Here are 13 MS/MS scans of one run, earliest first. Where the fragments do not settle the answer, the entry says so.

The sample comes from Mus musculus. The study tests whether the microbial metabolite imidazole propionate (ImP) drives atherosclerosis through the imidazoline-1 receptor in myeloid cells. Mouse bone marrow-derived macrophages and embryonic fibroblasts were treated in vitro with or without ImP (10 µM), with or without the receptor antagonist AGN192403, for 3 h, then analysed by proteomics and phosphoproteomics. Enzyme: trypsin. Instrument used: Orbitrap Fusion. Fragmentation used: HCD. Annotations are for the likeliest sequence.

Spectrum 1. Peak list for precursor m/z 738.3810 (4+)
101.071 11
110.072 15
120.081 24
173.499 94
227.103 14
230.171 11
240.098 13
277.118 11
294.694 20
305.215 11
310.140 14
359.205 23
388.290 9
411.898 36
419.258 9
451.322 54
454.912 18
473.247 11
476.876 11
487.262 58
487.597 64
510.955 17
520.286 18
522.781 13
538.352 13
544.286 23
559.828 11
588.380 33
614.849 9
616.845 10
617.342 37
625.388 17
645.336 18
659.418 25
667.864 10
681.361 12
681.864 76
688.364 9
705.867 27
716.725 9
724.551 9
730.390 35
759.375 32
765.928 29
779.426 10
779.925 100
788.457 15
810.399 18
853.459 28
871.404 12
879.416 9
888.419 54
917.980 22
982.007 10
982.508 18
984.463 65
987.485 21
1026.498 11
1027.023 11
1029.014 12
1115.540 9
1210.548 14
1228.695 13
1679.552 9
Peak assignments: 779.925 is b8^2; 681.864 is b6^2; 487.597 is b7^3 isotope; 487.262 is b7^3; 888.419 is y8; 617.342 is b5^2; 411.898 is b5^3; 730.390 is b7^2; 759.375 is y7; 853.459 is b9^2; 120.081 is immonium F; 359.205 is y3; 544.286 is y5; 917.980 is b10^2; 987.485 is y9; 454.912 is b6^3; 982.508 is b11^2 isotope; 520.286 is b8^3; 645.336 is y6; 110.072 is immonium H; 227.103 is int(EP); 305.215 is intact tag; 559.828 is b4^2; 473.247 is y4; 277.118 is int(FE); 101.071 is immonium Q; 982.007 is b11^2; 1115.540 is y10
Putative IDs:
1. [+304.2071]-K[+304.2071]HEDDEPVFEQVENTANPSR as its M+1 isotope (99%)
Modified residues: a TMTpro tag on the N-terminus and a TMTpro tag on K1

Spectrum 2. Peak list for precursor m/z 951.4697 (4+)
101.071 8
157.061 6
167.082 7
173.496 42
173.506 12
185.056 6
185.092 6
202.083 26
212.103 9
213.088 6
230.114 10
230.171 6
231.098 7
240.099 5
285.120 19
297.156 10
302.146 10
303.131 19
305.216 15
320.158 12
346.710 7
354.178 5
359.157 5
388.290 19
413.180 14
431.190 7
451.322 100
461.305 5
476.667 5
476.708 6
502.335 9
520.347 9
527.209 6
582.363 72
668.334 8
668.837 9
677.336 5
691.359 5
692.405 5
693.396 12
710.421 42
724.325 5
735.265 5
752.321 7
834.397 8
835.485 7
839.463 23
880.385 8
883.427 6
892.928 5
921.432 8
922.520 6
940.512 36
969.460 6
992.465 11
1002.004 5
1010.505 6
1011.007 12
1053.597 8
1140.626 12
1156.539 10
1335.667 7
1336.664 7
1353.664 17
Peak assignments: 451.322 is y1; 582.363 is y2; 710.421 is y3; 940.512 is y5; 202.083 is b2; 839.463 is y4; 303.131 is b3; 285.120 is b3-H2O; 305.216 is intact tag; 413.180 is b4-H2O; 1140.626 is y7; 1011.007 is y17^2 isotope; 693.396 is y3-NH3; 230.114 is int(TQ); 297.156 is int(PAQ); 212.103 is int(TQ-H2O); 520.347 is int(SK[+304.2071]); 502.335 is int(SK[+304.2071]-H2O); 1053.597 is y6; 101.071 is immonium Q; 431.190 is b4; 231.098 is int(TE); 167.082 is int(PS-H2O); 883.427 is b14-H2O^2; 213.088 is int(PD); 1010.505 is y17^2; 185.092 is int(PS); 185.056 is b2-NH3; 527.209 is int(PDGAGE); 354.178 is int(GPAQ); 359.157 is int(TEQ)
Putative IDs:
1. SNTQPSSC[+57.0215]SSEVSK[+304.2071]PDGAGEGPAQSLTEQMK[+304.2071] (90%)
Modified residues: carbamidomethylation on C8, a TMTpro tag on K14 and a TMTpro tag on K31

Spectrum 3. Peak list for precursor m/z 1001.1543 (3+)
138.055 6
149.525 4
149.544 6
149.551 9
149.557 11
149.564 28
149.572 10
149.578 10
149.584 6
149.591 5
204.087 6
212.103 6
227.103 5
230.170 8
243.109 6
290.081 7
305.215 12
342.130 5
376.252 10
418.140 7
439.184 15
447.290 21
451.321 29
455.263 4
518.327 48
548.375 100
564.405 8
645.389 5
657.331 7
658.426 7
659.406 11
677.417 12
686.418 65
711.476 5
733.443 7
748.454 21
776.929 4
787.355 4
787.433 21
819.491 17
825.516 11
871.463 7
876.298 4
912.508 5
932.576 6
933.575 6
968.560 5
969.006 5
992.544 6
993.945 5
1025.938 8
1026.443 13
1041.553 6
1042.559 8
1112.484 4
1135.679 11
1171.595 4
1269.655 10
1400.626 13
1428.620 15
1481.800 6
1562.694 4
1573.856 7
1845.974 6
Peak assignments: 451.321 is y1; 787.433 is y11^2; 1428.620 is b15; 1400.626 is a15; 305.215 is intact tag; 825.516 is y4; 1135.679 is y7; 564.405 is y2; 1573.856 is y11; 711.476 is y3; 1112.484 is b11
Putative IDs:
1. AGDGRPC[+57.0215]PTAESASAPPEDPNVNFLK[+304.2071] (90%)
Modified residues: carbamidomethylation on C7 and a TMTpro tag on K26

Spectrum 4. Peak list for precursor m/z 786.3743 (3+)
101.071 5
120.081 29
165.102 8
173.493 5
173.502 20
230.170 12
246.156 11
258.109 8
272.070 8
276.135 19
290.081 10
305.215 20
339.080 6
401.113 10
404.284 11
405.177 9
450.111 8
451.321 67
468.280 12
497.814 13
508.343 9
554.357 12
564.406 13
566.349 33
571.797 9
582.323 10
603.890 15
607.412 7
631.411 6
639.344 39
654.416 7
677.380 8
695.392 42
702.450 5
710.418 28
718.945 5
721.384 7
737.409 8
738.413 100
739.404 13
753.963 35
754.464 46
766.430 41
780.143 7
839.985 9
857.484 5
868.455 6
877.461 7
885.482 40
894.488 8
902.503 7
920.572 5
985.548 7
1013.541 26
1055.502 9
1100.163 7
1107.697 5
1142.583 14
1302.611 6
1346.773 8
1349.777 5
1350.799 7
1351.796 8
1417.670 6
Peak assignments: 738.413 is b4; 451.321 is y1; 695.392 is y3; 766.430 is y4; 885.482 is b5; 639.344 is b3; 566.349 is y2; 120.081 is immonium F; 710.418 is a4; 1013.541 is b6; 305.215 is intact tag; 276.135 is int(FQ); 1142.583 is b7; 468.280 is b1; 290.081 is int(EC[+57.0215]); 582.323 is b2; 405.177 is int(FQE); 894.488 is y5; 450.111 is int(EC[+57.0215]C[+57.0215]); 677.380 is y3-H2O; 258.109 is int(QE); 272.070 is int(EC[+57.0215]-H2O); 877.461 is y5-NH3; 721.384 is b4-NH3; 985.548 is a6; 1302.611 is b8; 868.455 is b5-NH3; 101.071 is immonium Q; 857.484 is a5
Putative IDs:
1. [+304.2071]-YNGVFQEC[+57.0215]C[+57.0215]QAEDK[+304.2071] as its M+1 isotope (70%)
2. [+304.2071]-YNGVFQEC[+57.0215]C[+57.0215]Q[+0.9840]AEDK[+304.2071] (15%)

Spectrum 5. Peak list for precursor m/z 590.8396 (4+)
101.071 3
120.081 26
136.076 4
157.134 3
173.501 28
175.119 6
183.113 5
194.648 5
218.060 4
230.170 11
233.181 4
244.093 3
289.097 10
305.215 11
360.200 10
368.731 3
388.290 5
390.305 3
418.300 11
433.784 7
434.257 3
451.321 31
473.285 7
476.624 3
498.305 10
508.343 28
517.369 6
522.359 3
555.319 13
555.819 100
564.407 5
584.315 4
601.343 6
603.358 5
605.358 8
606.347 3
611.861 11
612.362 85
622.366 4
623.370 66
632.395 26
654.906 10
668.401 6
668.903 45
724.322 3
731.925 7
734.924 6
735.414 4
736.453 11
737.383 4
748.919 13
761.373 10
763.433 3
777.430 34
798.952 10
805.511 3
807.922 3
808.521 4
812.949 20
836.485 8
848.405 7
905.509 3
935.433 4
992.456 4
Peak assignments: 555.819 is b4^2; 612.362 is b5^2; 623.370 is y3; 668.903 is b6^2; 777.430 is b8^2; 451.321 is y1; 508.343 is y2; 812.949 is b9^2; 748.919 is b7^2; 305.215 is intact tag; 736.453 is y4; 498.305 is b3^2; 289.097 is int(C[+57.0215]GA); 605.358 is y3-H2O; 433.784 is b2^2; 603.358 is b5-H2O^2; 218.060 is int(C[+57.0215]G); 368.731 is y4^2; 606.347 is y3-NH3; 434.257 is b1
Putative IDs:
1. [+304.2071]-EK[+304.2071]EDLLC[+57.0215]GAIN[+0.9840]GK[+304.2071] (90%)
Modified residues: a TMTpro tag on the N-terminus, a TMTpro tag on K2, carbamidomethylation on C7, deamidation on N11 and a TMTpro tag on K13

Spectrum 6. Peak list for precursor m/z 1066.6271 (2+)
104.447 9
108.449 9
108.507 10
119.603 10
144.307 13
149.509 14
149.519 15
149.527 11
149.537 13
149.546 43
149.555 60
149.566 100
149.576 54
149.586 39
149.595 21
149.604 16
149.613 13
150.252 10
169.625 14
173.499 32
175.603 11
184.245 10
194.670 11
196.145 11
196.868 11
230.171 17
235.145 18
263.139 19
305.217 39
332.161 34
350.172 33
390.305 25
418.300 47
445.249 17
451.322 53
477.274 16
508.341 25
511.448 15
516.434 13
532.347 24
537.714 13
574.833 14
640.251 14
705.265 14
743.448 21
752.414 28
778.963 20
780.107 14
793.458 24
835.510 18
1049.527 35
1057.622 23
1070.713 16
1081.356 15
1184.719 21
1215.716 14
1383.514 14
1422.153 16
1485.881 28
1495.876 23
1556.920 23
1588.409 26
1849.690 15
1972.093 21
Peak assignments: 451.322 is y1; 305.217 is intact tag; 332.161 is b3-H2O; 350.172 is b3; 1485.881 is y8; 752.414 is y4; 508.341 is y2; 1057.622 is precursor-H2O^2; 1495.876 is b11; 1556.920 is y9; 743.448 is y8^2; 1184.719 is y5; 778.963 is y9^2; 263.139 is b2; 235.145 is a2; 835.510 is y10^2; 445.249 is b4-H2O; 477.274 is int(YSIL)
Putative IDs:
1. VYSILASTLK[+304.2071]DEGK[+304.2071] (99%)
Modified residues: a TMTpro tag on K10 and a TMTpro tag on K14

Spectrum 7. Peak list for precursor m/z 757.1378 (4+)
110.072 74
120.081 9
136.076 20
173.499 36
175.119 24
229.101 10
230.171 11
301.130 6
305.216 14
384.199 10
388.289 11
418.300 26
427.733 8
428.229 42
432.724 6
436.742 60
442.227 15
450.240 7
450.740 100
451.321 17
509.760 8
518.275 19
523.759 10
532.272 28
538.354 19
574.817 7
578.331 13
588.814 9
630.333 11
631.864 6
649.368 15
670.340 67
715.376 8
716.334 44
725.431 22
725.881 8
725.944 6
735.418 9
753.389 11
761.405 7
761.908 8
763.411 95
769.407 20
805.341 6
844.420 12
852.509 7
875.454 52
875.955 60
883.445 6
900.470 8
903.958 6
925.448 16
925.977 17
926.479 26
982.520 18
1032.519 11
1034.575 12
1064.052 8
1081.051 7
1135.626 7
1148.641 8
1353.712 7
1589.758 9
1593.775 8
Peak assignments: no ion series assigned
Putative IDs: no reliable match

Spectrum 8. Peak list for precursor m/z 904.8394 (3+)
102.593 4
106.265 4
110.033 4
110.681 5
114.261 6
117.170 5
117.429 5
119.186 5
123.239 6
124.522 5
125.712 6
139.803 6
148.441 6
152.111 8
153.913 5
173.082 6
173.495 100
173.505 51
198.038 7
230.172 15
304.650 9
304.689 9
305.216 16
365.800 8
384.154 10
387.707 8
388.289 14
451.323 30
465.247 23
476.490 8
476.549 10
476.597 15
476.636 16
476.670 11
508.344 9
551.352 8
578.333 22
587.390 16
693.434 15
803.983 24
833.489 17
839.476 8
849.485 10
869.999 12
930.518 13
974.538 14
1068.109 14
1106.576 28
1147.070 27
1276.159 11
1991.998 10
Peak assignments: 451.323 is y1; 1106.576 is y7; 803.983 is b9^2; 465.247 is b1; 578.333 is b2; 305.216 is intact tag; 974.538 is b6; 1068.109 is y14^2; 869.999 is y10^2
Putative IDs:
1. [+304.2071]-C[+57.0215]IPALDSLK[+304.2071]PANEDQ[+0.9840]K[+304.2071] (35%)
2. [+304.2071]-C[+57.0215]IPALDSLK[+304.2071]PAN[+0.9840]EDQK[+304.2071] (30%)

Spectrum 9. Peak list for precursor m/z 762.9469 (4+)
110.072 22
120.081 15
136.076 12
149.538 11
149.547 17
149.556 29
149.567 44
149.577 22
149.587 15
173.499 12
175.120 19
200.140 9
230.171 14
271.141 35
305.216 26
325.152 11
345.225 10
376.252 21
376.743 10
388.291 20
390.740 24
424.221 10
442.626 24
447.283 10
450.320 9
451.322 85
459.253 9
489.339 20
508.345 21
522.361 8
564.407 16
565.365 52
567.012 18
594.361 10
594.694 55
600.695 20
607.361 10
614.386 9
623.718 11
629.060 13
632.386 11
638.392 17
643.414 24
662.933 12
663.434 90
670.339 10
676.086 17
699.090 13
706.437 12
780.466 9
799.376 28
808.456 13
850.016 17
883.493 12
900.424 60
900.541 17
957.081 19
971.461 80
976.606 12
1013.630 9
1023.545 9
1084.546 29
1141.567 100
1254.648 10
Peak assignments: 663.434 is b7^2; 451.322 is y1; 565.365 is y3; 305.216 is intact tag; 390.740 is b5^2; 643.414 is b4; 442.626 is b7^3; 110.072 is immonium H; 508.345 is y2; 376.252 is b1; 600.695 is b11^3; 489.339 is b2; 957.081 is b12^2; 567.012 is b10^3; 850.016 is b10^2; 638.392 is b12^3; 900.541 is b11^2; 676.086 is b13^3; 120.081 is immonium F; 808.456 is y5; 447.283 is b6^2; 1013.630 is b13^2; 1023.545 is y7; 780.466 is b5
Putative IDs:
1. [+304.2071]-ALPGHLK[+304.2071]PFETLLSQN[+0.9840]QGGK[+304.2071] (50%)
2. [+304.2071]-ALPGHLK[+304.2071]PFETLLSQNQ[+0.9840]GGK[+304.2071] (45%)

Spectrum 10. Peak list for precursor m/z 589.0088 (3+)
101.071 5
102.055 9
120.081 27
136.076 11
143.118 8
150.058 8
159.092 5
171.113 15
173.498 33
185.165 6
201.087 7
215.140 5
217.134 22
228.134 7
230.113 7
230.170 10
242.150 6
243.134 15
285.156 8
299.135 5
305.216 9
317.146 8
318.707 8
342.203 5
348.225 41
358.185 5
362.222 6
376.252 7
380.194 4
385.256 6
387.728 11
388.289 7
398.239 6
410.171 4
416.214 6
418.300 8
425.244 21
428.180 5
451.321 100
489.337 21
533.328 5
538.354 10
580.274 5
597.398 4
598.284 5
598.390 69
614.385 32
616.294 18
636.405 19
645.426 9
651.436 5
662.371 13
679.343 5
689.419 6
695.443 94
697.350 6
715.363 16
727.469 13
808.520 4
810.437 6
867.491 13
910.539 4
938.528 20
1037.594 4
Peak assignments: 451.321 is y1; 695.443 is y3; 598.390 is y2; 348.225 is y3^2; 120.081 is immonium F; 616.294 is b6; 715.363 is b7; 171.113 is b2; 243.134 is int(LE); 305.216 is intact tag; 102.055 is immonium E; 143.118 is a2; 317.146 is int(STQ); 201.087 is int(AE); 230.113 is int(TQ); 228.134 is int(QV); 697.350 is b7-H2O; 416.214 is int(STQV); 810.437 is b8-H2O; 101.071 is immonium Q; 299.135 is int(STQ-H2O); 342.203 is int(VLE); 598.284 is b6-H2O; 215.140 is int(LE-CO); 808.520 is y4
Putative IDs:
1. VAESTQVLELPFK[+304.2071] (99%)
Modified residues: a TMTpro tag on K13

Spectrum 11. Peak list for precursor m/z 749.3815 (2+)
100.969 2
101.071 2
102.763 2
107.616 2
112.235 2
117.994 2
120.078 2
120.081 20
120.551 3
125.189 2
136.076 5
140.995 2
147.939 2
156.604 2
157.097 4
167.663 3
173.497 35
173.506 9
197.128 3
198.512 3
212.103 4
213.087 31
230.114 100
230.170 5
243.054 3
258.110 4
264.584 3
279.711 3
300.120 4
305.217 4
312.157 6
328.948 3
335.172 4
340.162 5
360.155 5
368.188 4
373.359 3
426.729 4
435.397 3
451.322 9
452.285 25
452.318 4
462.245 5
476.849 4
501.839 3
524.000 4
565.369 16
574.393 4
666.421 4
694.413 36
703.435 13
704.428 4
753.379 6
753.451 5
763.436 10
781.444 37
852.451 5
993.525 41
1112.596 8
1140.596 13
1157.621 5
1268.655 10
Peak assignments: 230.114 is y2; 993.525 is b6; 781.444 is b4; 694.413 is b3; 213.087 is y2-NH3; 452.285 is b1; 120.081 is immonium F; 565.369 is b2; 1140.596 is b7; 1268.655 is b8; 763.436 is b4-H2O; 1112.596 is a7; 753.451 is a4; 340.162 is y3-H2O; 360.155 is int(PDF); 300.120 is int(SPD); 305.217 is intact tag; 212.103 is y2-H2O; 666.421 is a3; 101.071 is immonium Q
Putative IDs:
1. [+304.2071]-FLESPDFQPN (99%)
Modified residues: a TMTpro tag on the N-terminus

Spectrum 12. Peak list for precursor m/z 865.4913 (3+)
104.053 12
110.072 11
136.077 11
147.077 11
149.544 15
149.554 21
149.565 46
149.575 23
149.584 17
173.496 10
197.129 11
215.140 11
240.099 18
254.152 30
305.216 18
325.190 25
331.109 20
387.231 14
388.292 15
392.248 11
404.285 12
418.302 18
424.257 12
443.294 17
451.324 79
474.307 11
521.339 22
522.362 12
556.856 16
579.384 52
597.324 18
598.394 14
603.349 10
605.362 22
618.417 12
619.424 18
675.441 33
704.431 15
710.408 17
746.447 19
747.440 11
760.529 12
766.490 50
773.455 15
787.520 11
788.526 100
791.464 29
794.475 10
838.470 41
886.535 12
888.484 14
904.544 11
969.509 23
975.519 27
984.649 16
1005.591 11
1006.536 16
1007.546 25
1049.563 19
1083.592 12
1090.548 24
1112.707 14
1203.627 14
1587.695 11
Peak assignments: no ion series assigned
Putative IDs: unidentified

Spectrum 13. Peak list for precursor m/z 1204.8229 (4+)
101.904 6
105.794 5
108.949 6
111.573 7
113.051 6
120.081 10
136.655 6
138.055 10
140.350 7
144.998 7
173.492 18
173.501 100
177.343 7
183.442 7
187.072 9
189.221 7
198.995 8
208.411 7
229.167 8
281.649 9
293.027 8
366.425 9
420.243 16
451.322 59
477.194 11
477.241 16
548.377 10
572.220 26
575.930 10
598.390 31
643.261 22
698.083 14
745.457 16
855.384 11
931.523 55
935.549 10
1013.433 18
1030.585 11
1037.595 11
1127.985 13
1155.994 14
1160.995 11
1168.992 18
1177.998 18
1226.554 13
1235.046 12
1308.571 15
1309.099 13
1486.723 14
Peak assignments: 451.322 is y1; 931.523 is y5; 598.390 is y2; 1013.433 is b16^2; 745.457 is y3; 420.243 is b1; 1308.571 is b21^2; 1235.046 is b20^2; 855.384 is b13^2; 1030.585 is y6; 120.081 is immonium F
Putative IDs:
1. [+304.2071]-DYGPRPDADSESDNSDNN[+0.9840]TIFVQGLGEGVSTDQVGEFFK[+304.2071] (45%)
2. [+304.2071]-DYGPRPDADSESDNSDN[+0.9840]NTIFVQGLGEGVSTDQVGEFFK[+304.2071] (25%)
3. [+304.2071]-DYGPRPDADSESDNSDNNTIFVQGLGEGVSTDQVGEFFK[+304.2071] as its M+1 isotope (5%)
4. [+304.2071]-DYGPRPDADSESDN[+0.9840]SDNNTIFVQGLGEGVSTDQVGEFFK[+304.2071] (5%)